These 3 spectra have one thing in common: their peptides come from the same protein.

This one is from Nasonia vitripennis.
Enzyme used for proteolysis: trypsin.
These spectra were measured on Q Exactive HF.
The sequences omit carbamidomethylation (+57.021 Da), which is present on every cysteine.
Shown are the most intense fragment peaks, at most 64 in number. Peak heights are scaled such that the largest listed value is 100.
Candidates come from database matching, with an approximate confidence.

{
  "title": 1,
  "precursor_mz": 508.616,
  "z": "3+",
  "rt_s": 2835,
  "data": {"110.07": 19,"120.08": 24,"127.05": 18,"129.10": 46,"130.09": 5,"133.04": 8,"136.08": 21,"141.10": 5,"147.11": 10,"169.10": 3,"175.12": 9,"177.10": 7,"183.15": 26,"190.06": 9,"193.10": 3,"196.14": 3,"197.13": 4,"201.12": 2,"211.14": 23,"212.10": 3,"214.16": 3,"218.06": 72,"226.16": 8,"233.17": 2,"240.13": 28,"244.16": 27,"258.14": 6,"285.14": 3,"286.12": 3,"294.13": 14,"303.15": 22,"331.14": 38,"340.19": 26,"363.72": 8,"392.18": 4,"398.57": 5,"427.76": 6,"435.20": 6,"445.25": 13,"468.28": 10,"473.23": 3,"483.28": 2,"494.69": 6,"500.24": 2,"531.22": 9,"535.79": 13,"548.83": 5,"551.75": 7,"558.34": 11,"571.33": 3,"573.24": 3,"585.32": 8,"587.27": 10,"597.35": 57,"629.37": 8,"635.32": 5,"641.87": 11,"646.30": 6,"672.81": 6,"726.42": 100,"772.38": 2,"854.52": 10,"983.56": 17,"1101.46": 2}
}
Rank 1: CGIPLEKPALGVNR
Match confidence: very strong, 99%
Assignments: 175.12 is y(1), 445.25 is y(4), 558.34 is y(5), 629.37 is y(6), 726.42 is y(7), 363.72 is y(7)^2+, 854.52 is y(8), 427.76 is y(8)^2+, 983.56 is y(9), 548.83 is y(10)^2+, 597.35 is y(11)^2+, 398.57 is y(11)^3+, 218.06 is b(2), 331.14 is b(3), 483.28 is y(9)-H2O^2+, 133.04 is a(1), 190.06 is a(2), 303.15 is a(3), 141.10 is PA-CO internal, 169.10 is PA internal, 183.15 is IP-CO internal, 211.14 is IP internal, 226.16 is KP internal, 240.13 is EK-H2O internal, 258.14 is EK internal, 340.19 is PLE internal, 468.28 is PLEK internal

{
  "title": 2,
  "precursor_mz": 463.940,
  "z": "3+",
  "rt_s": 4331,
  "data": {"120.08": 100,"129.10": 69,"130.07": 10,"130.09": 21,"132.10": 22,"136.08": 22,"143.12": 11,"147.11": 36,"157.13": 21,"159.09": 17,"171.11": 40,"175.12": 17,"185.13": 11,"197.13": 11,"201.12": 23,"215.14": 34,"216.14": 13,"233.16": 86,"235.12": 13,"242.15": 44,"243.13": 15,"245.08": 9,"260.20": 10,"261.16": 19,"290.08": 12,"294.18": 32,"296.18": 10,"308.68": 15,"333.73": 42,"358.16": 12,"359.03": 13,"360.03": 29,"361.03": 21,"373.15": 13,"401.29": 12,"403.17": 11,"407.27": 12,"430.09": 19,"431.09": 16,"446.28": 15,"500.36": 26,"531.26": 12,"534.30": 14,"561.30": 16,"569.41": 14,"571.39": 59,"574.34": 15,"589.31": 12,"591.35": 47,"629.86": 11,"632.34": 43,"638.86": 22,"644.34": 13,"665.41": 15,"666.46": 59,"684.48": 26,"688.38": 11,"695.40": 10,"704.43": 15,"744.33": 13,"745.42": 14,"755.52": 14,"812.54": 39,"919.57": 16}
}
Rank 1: IEDLSKLPSIFK
Match confidence: strong, 90%
Assignments: 147.11 is y(1), 294.18 is y(2), 407.27 is y(3), 591.35 is y(5), 296.18 is y(5)^2+, 704.43 is y(6), 919.57 is y(8), 574.34 is y(10)^2+, 638.86 is y(11)^2+, 243.13 is b(2), 358.16 is b(3), 129.10 is y(1)-H2O, 130.09 is y(1)-NH3, 629.86 is y(11)-H2O^2+, 215.14 is a(2), 695.40 is parent^2+, 120.08 is immonium F
Probably co-isolated: LGALAVLIR, 2+, precursor 463.31. Ions: 171.11 is b(2), 175.12 is y(1), 242.15 is b(3), 401.29 is y(3), 500.36 is y(4), 571.39 is y(5), 684.48 is y(6), 755.52 is y(7), 812.54 is y(8)

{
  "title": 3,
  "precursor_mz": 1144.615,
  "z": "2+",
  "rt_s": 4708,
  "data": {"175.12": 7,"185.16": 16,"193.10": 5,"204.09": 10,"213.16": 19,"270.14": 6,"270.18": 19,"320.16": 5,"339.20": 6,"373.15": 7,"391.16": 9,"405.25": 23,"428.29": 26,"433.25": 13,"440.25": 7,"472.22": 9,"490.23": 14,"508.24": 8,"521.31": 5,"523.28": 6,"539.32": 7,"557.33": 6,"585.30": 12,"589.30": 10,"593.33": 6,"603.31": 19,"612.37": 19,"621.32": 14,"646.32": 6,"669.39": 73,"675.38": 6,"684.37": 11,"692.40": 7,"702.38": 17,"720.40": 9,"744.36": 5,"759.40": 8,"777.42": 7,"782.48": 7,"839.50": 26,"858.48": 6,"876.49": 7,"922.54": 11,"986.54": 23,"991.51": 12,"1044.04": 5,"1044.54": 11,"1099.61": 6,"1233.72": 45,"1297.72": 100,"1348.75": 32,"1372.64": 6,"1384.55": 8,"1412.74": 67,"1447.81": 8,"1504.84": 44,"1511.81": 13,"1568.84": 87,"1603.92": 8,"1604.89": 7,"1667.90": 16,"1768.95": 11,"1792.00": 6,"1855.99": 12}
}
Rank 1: LVGYSTVGVDPTIM[Oxidation]GIGPSPAIK
Match confidence: very strong, 99%
Assignments: 428.29 is y(4), 612.37 is y(6), 669.39 is y(7), 782.48 is y(8), 839.50 is y(9), 986.54 is y(10), 1099.61 is y(11), 1297.72 is y(13), 1412.74 is y(14), 1511.81 is y(15), 1568.84 is y(16), 1667.90 is y(17), 1768.95 is y(18), 1855.99 is y(19), 213.16 is b(2), 270.18 is b(3), 433.25 is b(4), 621.32 is b(6), 720.40 is b(7), 777.42 is b(8), 876.49 is b(9), 991.51 is b(10), 922.54 is y(10)-CH4SO, 1233.72 is y(13)-CH4SO, 1348.75 is y(14)-CH4SO, 1447.81 is y(15)-CH4SO, 1504.84 is y(16)-CH4SO, 1603.92 is y(17)-CH4SO, 1792.00 is y(19)-CH4SO, 603.31 is b(6)-H2O, 702.38 is b(7)-H2O, 759.40 is b(8)-H2O, 858.48 is b(9)-H2O, 185.16 is a(2), 405.25 is a(4), 593.33 is a(6), 692.40 is a(7), 320.16 is VGY internal

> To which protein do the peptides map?
Uncharacterized protein (100115937, A0A7M7GG25).

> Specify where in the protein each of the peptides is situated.
CGIPLEKPALGVNR (79-92), IEDLSKLPSIFK (231-242), LVGYSTVGVDPTIMGIGPSPAIK (281-303).

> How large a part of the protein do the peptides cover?
The covered part amounts to 49 of 399 residues (12%).